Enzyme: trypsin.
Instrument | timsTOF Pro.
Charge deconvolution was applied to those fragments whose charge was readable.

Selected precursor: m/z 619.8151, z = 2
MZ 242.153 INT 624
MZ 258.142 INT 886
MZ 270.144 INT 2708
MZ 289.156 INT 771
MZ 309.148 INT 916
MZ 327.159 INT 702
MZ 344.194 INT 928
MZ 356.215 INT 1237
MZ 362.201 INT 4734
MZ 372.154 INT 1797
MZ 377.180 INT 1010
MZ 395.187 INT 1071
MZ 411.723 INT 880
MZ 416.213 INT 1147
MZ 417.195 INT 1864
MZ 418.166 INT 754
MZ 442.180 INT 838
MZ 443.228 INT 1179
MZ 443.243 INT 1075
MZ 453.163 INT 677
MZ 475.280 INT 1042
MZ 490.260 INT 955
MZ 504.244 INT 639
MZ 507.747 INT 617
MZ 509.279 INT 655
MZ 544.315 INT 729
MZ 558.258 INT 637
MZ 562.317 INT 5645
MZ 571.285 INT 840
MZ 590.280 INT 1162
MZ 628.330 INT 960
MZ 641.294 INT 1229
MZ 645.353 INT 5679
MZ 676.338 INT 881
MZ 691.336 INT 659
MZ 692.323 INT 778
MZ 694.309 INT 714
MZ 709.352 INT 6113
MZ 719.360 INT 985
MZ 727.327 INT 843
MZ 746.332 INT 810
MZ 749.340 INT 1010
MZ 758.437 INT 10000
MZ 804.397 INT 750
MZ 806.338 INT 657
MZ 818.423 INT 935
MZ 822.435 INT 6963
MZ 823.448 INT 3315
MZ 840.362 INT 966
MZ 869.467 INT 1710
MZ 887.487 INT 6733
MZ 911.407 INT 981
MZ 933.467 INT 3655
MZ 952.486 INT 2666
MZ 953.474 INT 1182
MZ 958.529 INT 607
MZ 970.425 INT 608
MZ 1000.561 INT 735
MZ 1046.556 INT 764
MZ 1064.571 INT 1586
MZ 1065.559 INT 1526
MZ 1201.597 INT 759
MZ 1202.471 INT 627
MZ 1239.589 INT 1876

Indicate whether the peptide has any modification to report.
Yes; oxidation on M6.

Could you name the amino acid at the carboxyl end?
Lysine (K).

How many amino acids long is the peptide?
Residues: 11.

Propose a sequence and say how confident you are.
SSLELM(+15.99)SLSQK
Certainty: 0.99

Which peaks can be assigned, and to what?
258.142 = y2-17, 270.144 = b3-18, 344.194 = y3-18, 356.215 = internal LEL, 362.201 = y3, 411.723 = y7^2+, 416.213 = internal SLSQ, 417.195 = b4, 475.280 = y4, 562.317 = y5, 645.353 = y6-64, 691.336 = y6-18, 692.323 = y6-17, 709.352 = y6, 746.332 = b7-18, 758.437 = y7-64, 822.435 = y7, 933.467 = y8-18, 1000.561 = y9-64, 1046.556 = y9-18, 1064.571 = y9

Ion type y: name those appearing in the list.
y3, y4, y5, y6, y7 and y9.